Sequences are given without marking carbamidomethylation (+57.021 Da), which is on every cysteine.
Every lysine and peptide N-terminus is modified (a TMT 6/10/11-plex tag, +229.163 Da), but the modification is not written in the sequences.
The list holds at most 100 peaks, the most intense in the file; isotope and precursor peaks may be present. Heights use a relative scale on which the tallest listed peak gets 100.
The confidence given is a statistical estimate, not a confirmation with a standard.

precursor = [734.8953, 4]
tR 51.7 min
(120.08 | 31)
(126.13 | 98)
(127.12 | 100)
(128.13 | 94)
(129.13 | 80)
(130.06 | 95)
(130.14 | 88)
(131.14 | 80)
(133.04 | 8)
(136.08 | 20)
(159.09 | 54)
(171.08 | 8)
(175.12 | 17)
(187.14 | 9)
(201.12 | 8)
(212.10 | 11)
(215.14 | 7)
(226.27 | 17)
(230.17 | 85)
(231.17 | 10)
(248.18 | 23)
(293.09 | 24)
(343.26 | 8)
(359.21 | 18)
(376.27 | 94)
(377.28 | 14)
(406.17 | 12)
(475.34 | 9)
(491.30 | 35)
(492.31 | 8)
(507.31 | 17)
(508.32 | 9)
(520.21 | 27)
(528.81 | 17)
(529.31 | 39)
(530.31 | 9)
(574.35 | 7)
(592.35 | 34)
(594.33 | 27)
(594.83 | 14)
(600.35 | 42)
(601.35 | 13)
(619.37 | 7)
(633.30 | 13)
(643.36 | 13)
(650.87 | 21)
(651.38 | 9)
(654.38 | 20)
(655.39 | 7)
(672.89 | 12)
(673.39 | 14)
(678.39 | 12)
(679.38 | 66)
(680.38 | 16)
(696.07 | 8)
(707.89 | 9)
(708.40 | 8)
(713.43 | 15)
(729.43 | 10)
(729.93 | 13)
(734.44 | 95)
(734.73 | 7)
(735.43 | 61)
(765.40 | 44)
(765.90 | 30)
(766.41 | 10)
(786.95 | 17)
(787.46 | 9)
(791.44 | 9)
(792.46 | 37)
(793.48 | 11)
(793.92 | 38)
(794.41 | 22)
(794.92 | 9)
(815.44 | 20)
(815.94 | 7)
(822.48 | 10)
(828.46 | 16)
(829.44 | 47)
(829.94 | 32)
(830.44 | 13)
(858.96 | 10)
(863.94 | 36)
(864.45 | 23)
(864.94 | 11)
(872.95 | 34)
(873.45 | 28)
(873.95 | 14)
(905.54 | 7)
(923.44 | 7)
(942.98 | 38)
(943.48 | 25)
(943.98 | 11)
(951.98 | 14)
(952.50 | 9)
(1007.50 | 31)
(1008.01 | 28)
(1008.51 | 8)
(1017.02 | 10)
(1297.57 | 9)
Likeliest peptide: EPNKEMINDGASWTIISTDK
Assignment confidence: confident, 99%
Modified residues: only the fixed ones; Chemical formula: C120[13C]12H213N28[15N]3O41S; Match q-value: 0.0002; Organism: Homo sapiens; Neutral mass: 2935.552 Da; Order taken from the database: P2-E5, W13-T14
Fragment matches: 376.27 [y1]; 491.30 [y2]; 592.35 [y3]; 679.38 [y4]; 792.46 [y5]; 905.54 [y6]; 359.21 [b1]; 528.81 [b5(2+)]; 594.33 [b6(2+)]; 650.87 [b7(2+)]; 707.89 [b8(2+)]; 765.40 [b9(2+)]; 793.92 [b10(2+)]; 829.44 [b11(2+)]; 872.95 [b12(2+)]; 574.35 [y3-H2O]; 863.94 [b12-H2O(2+)]; 1007.50 [b14-H2O(2+)]; 187.14 [int TI-CO]; 201.12 [int IS]; 212.10 [int PN]; 215.14 [int TI]; 601.35 [int NKE]; 159.09 [Imm-W]; 230.17 [whole tag]; 126.13 [reporter]; 127.12 [reporter]; 128.13 [reporter]; 129.13 [reporter]; 130.14 [reporter]; 131.14 [reporter]; 231.17 [whole tag 13C]; 377.28 [y1 13C]; 492.31 [y2 13C]; 594.83 [b6(2+) 13C]; 651.38 [b7(2+) 13C]; 680.38 [y4 13C]; 708.40 [b8(2+) 13C]; 765.90 [b9(2+) 13C]; 766.41 [b9(2+) 13C2]; 794.41 [b10(2+) 13C]; 829.94 [b11(2+) 13C]; 830.44 [b11(2+) 13C2]; 864.45 [b12-H2O(2+) 13C]; 864.94 [b12-H2O(2+) 13C2]; 873.45 [b12(2+) 13C]; 873.95 [b12(2+) 13C2]; 1008.01 [b14-H2O(2+) 13C]; 1008.51 [b14-H2O(2+) 13C2]

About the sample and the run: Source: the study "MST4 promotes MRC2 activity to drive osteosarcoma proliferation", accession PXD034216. The sample material stems from Homo sapiens. The sample: strain: SaOS-2; material: osteosarcoma cells; tmt mix: MST4 overexpression and empty vector control, three replicates each. For digestion, trypsin was used. Instrument used: Orbitrap Fusion. Fragmentation used: HCD.